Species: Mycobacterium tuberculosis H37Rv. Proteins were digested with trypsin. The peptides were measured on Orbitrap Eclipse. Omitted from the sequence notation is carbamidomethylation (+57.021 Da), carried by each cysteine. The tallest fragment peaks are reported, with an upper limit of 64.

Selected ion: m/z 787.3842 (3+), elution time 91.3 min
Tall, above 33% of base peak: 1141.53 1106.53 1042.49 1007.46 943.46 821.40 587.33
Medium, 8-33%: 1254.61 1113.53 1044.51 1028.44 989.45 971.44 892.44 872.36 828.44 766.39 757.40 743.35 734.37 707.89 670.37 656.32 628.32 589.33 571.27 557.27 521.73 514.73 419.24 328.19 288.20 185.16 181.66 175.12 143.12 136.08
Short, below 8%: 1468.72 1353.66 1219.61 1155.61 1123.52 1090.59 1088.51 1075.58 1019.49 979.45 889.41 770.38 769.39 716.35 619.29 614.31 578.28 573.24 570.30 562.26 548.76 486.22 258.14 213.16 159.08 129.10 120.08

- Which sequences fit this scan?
  GISNFHSPSDVIVDASM[+15.9949]PAMIR [very strong, 99%]

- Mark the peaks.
  587.33 is y5 | 1141.53 is b11 | 1007.46 is y9 | 943.46 is y9-CH4SO | 821.40 is y7 | 1106.53 is y10 | 1254.61 is b12 | 757.40 is y7-CH4SO | 571.27 is b11^2+ | 892.44 is y8 | 743.35 is b7 | 828.44 is y8-CH4SO | 734.37 is y6 | 521.73 is b10^2+ | 175.12 is y1 | 143.12 is a2 | 1028.44 is b20-NH3^2+ | 185.16 is internal VI-CO | 670.37 is y6-CH4SO | 656.32 is b6 | 288.20 is y2 | 989.45 is y9-H2O | 419.24 is y3 | 328.19 is internal DVI | 1113.53 is a11 | 971.44 is b19^2+ | 628.32 is a6 | 120.08 is immonium F | 1219.61 is y11 | 1123.52 is b11-H2O | 213.16 is internal VI | 770.38 is b15^2+ | 562.26 is b11-H2O^2+ | 1353.66 is b13 | 619.29 is b12-NH3^2+ | 1088.51 is y10-H2O | 1468.72 is b14 | 159.08 is internal AS | 570.30 is y5-NH3 | 258.14 is b3

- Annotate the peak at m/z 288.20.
  For m/z 288.20, the assignment is y2: the last 2 residues (IR), charge 1+.

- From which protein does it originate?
  Isocitrate dehydrogenase [NADP] 2 (icd-2, O53611), residues 339 to 360.